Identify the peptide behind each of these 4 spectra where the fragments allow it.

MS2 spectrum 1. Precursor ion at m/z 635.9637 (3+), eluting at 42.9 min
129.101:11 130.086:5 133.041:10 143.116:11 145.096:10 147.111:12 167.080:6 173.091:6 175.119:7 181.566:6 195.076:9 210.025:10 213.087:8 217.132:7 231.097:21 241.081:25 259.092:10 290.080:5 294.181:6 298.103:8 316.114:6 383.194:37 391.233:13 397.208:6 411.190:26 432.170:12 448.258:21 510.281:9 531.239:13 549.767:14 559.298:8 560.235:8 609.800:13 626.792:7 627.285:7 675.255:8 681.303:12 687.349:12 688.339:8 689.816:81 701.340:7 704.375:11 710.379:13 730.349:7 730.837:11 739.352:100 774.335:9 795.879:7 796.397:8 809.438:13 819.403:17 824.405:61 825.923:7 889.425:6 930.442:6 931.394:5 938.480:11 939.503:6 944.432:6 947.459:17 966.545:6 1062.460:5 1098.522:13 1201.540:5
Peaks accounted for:
y1 +K	147.111
y2 +F	294.181
y3 +P	391.233
y4 +G	448.258
y6 +QQ	704.375
y7 +D	819.403
y8 +Q	947.459
y10++ +RN(deam)	609.800
y11++ +C(cam)	689.816
y12++ +V	739.352
y13++ +L	795.879
y14++ +G	824.405
b2 +EE	259.092
b3 +G	316.114
y1-H2O	129.101
y1-NH3	130.086
y5-NH3	559.298
y6-NH3	687.349
y8-NH3	930.442
y10-NH3	1201.540
y11-NH3++	681.303
y12-H2O++	730.349
y12-NH3++	730.837
b2-H2O	241.081
b3-H2O	298.103
b4-H2O	411.190
a2	231.097
internal C(cam)RN(deam)	432.170
internal VC(cam)RN(deam)	531.239
Proposed peptides:
  EEGLVC(cam)RN(deam)QDQQGPFK	95%

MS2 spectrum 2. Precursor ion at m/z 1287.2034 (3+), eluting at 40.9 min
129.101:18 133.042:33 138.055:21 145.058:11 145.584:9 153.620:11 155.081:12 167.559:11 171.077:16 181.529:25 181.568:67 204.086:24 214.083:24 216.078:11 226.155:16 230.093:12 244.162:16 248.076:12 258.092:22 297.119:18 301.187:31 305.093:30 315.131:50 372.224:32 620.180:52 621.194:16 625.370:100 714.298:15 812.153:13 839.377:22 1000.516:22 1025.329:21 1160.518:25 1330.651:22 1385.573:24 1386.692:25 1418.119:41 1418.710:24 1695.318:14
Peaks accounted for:
y2 +PK	244.162
y3 +G	301.187
y4 +A	372.224
y7 +PGV	625.370
y10 +SC(cam)K	1000.516
y13 +GLC(cam)	1330.651
b2 +SG	145.058
b3 +C(cam)	305.093
b9	1025.329
y1-H2O	129.101
y2-H2O	226.155
internal PC(cam)SC(cam)D	620.180
imm C(cam)	133.042
Proposed peptides:
  SGC(cam)TPC(cam)SC(cam)DPQGAVRDDC(cam)EQM(ox)TGLC(cam)SC(cam)KPGVAGPK isolated at M+1	80%
  SGC(cam)TPC(cam)SC(cam)DPQGAVRDDC(cam)EQ(deam)M(ox)TGLC(cam)SC(cam)KPGVAGPK	5%
The 1 Da shift has two readings: isotope or deamidation.

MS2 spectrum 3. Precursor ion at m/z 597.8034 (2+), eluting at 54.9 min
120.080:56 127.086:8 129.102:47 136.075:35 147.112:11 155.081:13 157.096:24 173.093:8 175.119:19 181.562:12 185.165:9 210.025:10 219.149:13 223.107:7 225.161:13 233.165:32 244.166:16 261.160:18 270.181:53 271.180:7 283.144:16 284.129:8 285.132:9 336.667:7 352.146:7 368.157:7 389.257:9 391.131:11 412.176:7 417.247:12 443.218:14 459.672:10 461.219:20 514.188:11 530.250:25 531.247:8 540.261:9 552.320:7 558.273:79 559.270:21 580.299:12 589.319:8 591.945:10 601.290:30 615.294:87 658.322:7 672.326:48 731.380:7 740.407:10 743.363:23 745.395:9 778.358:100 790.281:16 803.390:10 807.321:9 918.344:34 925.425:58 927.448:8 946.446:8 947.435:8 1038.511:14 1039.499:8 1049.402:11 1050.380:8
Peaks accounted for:
y1 +K	147.112
y5	461.219
y6 +P	558.273
y7 +G	615.294
y8 +Y	778.358
y9 +F	925.425
y10 +L	1038.511
b2 +GV	157.096
b3 +L	270.181
b4 +F	417.247
a2	129.102
a4	389.257
internal GP-CO	127.086
internal GP	155.081
internal LF-CO	233.165
internal LF	261.160
imm F	120.080
imm Y	136.075
Proposed peptides:
  GVLFYGPPGCGK	99%

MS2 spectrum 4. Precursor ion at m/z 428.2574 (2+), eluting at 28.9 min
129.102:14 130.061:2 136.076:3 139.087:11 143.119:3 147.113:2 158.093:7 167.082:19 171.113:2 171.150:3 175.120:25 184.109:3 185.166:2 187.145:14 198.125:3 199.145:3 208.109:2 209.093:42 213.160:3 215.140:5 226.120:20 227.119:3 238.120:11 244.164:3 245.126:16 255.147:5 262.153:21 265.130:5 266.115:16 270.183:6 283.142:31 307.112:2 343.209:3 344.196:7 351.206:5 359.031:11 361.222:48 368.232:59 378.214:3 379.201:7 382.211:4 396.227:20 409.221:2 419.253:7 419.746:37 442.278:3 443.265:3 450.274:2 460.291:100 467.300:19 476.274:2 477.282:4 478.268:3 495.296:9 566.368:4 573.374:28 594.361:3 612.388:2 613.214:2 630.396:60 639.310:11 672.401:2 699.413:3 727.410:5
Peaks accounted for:
y1 +R	175.120
y2 +S	262.153
y3 +V	361.222
y4 +V	460.291
y5 +I	573.374
y6 +G	630.396
y7 +N(-nh3)	727.410
b2 +KN(-nh3)	226.120
b3 +G	283.142
b4 +I	396.227
b5 +V	495.296
b6 +V	594.361
y1-NH3	158.093
y2-NH3	245.126
y3-H2O	343.209
y3-NH3	344.196
y4-H2O	442.278
y4-NH3	443.265
y6-H2O	612.388
b2-H2O	208.109
b2-NH3	209.093
b3-H2O	265.130
b3-NH3	266.115
b4-H2O	378.214
b4-NH3	379.201
b5-H2O	477.282
b5-NH3	478.268
a2	198.125
a3	255.147
a4	368.232
a5	467.300
a6	566.368
precursor-H2O++	419.253
precursor-NH3++	419.746
internal GI-CO	143.119
internal GI	171.113
internal VV-CO	171.150
internal IV-CO	185.166
internal VV	199.145
internal IV	213.160
internal GIV	270.183
Proposed peptides:
  KN(-nh3)GIVVSR	65%

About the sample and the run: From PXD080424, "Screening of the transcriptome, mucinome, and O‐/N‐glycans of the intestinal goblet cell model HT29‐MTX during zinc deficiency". Derived from Homo sapiens. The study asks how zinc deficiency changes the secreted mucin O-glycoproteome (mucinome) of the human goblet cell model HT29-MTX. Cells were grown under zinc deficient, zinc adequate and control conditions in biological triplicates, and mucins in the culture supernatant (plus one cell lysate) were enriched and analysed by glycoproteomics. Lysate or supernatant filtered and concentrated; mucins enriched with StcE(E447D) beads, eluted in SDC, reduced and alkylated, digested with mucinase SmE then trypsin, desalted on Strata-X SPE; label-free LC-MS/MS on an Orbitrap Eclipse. The protease here was trypsin. How were the spectra acquired? On Orbitrap Eclipse, using HCD.